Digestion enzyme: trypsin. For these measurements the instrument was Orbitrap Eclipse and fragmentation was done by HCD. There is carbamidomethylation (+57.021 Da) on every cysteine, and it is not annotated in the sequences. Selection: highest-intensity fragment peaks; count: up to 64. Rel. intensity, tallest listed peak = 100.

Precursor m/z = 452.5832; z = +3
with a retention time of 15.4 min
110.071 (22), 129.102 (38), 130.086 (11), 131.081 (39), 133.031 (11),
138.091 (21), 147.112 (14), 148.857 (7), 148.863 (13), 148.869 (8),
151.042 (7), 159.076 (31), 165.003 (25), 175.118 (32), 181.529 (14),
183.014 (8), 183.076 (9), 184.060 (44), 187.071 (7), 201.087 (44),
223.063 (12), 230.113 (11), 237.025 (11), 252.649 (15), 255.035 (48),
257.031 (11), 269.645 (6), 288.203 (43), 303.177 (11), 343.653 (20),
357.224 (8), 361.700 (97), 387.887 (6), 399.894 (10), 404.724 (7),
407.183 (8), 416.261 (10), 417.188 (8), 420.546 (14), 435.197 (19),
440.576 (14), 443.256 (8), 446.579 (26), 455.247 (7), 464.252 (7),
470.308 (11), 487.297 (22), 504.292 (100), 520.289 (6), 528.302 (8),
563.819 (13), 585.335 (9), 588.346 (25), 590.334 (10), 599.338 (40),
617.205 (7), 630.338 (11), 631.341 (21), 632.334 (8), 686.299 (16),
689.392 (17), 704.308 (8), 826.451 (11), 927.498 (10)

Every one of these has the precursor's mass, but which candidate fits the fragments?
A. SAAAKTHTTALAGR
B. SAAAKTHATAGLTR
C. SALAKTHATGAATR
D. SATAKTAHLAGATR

Choice A, SAAAKTHTTALAGR.

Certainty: 0.99
Labelled peaks: 599.338 is y12²⁺, 131.081 is a2, 175.118 is y1, 159.076 is b2, 446.579 is prec-H2O³⁺, 588.346 is y6, 110.071 is H immonium, 487.297 is y5, 689.392 is y7, 563.819 is y11²⁺, 230.113 is b3, 826.451 is y8, 303.177 is y3, 416.261 is y4, 590.334 is y12-H2O²⁺, 399.894 is y12³⁺, 927.498 is y9, 528.302 is y10²⁺, 404.724 is y8-H2O²⁺, 455.247 is y9-H2O²⁺, 464.252 is y9²⁺